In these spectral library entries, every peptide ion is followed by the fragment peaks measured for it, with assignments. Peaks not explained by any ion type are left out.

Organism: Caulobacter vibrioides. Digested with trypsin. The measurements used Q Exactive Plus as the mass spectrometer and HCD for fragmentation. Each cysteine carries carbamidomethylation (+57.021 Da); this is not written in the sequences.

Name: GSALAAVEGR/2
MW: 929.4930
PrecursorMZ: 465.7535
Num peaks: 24
72.082 32 V immonium
84.045 13 E-H2O immonium
86.097 97 L/I immonium
102.055 15 E immonium
112.087 4 R-NH3 immonium
115.087 16 int. AA-CO
117.066 4 a2
143.081 11 int. AA
145.061 8 b2
157.134 21 int. AL-CO
175.119 22 y1
185.129 21 int. AL
198.087 71 b3-H2O
201.123 7 int. VE-CO
216.097 40 b3
229.117 4 int. VE
232.140 27 y2
361.182 12 y3
457.240 3 precursor-NH3 2+
460.250 23 y4
531.288 60 y5
602.325 100 y6
715.413 16 y7
786.448 5 y8
How sure: 99%